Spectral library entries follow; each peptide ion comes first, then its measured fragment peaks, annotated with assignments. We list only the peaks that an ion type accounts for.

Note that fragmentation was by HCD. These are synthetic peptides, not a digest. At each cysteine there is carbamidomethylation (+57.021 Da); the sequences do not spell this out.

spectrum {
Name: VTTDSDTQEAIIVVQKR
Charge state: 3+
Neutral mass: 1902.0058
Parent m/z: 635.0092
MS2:
* m/z=173.128 | relInt=15 | ann=a2
* m/z=183.113 | relInt=2 | ann=b2-H2O
* m/z=201.123 | relInt=21 | ann=b2
* m/z=203.103 | relInt=1 | ann=internal TT
* m/z=217.082 | relInt=2 | ann=internal TD
* m/z=284.160 | relInt=5 | ann=b3-H2O
* m/z=417.197 | relInt=2 | ann=b4
* m/z=431.271 | relInt=1 | ann=y3
* m/z=530.341 | relInt=2 | ann=y4
* m/z=568.304 | relInt=8 | ann=y15 3+
* m/z=601.986 | relInt=7 | ann=y16 3+
* m/z=629.006 | relInt=16 | ann=precursor-H2O 3+
* m/z=629.330 | relInt=11 | ann=precursor-NH3 3+
* m/z=642.885 | relInt=4 | ann=y11 2+
* m/z=700.400 | relInt=6 | ann=y12 2+
* m/z=742.496 | relInt=3 | ann=y6
* m/z=743.916 | relInt=17 | ann=y13 2+
* m/z=801.429 | relInt=25 | ann=y14 2+
* m/z=842.947 | relInt=4 | ann=y15-H2O 2+
* m/z=851.952 | relInt=100 | ann=y15 2+
* m/z=855.579 | relInt=2 | ann=y7
* m/z=893.472 | relInt=2 | ann=y16-H2O 2+
* m/z=902.476 | relInt=22 | ann=y16 2+
* m/z=926.608 | relInt=1 | ann=y8
* m/z=1055.649 | relInt=1 | ann=y9
}
How sure: 99%

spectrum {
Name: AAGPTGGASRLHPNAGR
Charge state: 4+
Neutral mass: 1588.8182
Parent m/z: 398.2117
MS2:
* m/z=110.071 | relInt=4 | ann=H immonium
* m/z=115.087 | relInt=43 | ann=a2
* m/z=127.087 | relInt=21 | ann=internal GP-CO
* m/z=129.066 | relInt=2 | ann=internal AG
* m/z=143.082 | relInt=28 | ann=b2
* m/z=155.082 | relInt=15 | ann=internal GP
* m/z=171.113 | relInt=6 | ann=internal PT-CO
* m/z=199.108 | relInt=6 | ann=internal PT
* m/z=200.103 | relInt=6 | ann=b3
* m/z=238.118 | relInt=3 | ann=internal GPT-H2O
* m/z=249.127 | relInt=4 | ann=y5-NH3 2+
* m/z=256.129 | relInt=8 | ann=internal GPT
* m/z=257.640 | relInt=46 | ann=y5 2+
* m/z=303.178 | relInt=4 | ann=y3
* m/z=348.438 | relInt=23 | ann=y14 4+
* m/z=348.688 | relInt=19 | ann=y14 4+ M+1
* m/z=362.694 | relInt=2 | ann=y15 4+
* m/z=362.943 | relInt=3 | ann=y15 4+ M+1
* m/z=393.708 | relInt=2 | ann=precursor-H2O 4+
* m/z=393.960 | relInt=3 | ann=precursor-NH3 4+
* m/z=417.221 | relInt=9 | ann=y4
* m/z=431.897 | relInt=36 | ann=y13 3+
* m/z=464.248 | relInt=54 | ann=y14 3+
* m/z=483.255 | relInt=72 | ann=y15 3+
* m/z=504.279 | relInt=6 | ann=y9 2+
* m/z=506.934 | relInt=11 | ann=y16 3+
* m/z=514.273 | relInt=27 | ann=y5
* m/z=539.799 | relInt=6 | ann=y10 2+
* m/z=568.308 | relInt=25 | ann=y11 2+
* m/z=588.305 | relInt=4 | ann=y12-NH3 2+
* m/z=596.818 | relInt=99 | ann=y12 2+
* m/z=638.337 | relInt=6 | ann=y13-H2O 2+
* m/z=638.834 | relInt=9 | ann=y13-NH3 2+
* m/z=647.342 | relInt=100 | ann=y13 2+
* m/z=695.868 | relInt=3 | ann=y14 2+
}
How sure: 99%